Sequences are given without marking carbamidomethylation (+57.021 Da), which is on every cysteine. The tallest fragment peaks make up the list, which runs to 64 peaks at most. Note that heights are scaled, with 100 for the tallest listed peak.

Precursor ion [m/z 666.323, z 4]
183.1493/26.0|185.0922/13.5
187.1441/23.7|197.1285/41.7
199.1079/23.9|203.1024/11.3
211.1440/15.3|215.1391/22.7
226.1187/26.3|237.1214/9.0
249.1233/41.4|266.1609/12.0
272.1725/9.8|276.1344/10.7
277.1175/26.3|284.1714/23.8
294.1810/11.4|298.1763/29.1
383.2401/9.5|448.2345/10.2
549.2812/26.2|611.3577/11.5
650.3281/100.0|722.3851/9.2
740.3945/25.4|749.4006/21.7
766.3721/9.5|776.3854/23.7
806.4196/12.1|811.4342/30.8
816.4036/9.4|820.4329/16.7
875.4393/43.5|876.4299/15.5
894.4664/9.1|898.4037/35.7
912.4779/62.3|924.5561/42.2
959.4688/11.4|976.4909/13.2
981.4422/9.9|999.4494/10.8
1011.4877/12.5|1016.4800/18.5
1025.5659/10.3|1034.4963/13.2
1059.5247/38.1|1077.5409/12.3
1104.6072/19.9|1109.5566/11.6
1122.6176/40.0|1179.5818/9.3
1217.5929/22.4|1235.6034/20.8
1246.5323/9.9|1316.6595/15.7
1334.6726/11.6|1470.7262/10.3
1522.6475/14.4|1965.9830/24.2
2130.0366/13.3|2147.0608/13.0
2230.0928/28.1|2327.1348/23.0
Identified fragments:
284.1714	y2 +HK
383.2401	y3 +V
611.3577	y5 +DI
740.3945	y6 +E
811.4342	y7 +A
912.4779	y8 +T
1025.5659	y9 +L
1122.6176	y10 +P
277.1175	b2 +FQ[Deamidated]
266.1609	y2-H2O
722.3851	y6-H2O
894.4664	y8-H2O
448.2345	y8-NH3++
1104.6072	y10-H2O
1522.6475	b14-H2O
249.1233	a2
Possible sequences: {"FQ[Deamidated]DDPDGLHQLDGTPLTAEDIVHK": "possible, 50%", "FQDDPDGLHQ[Deamidated]LDGTPLTAEDIVHK": "unlikely, 25%", "FQDDPDGLHQLDGTPLTAEDIVHK selected as M+1": "unlikely, 5%"}
Organism: Mus musculus

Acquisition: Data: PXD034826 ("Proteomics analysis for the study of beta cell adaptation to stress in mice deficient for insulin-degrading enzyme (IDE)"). organism=Mus musculus. Sample details: strain: NOD; material: pancreatic islets. Proteins were subjected to digestion with trypsin. The data come from timsTOF. These are deconvoluted peaks, so an ion of higher charge, the precursor included, can appear at its 1+ m/z.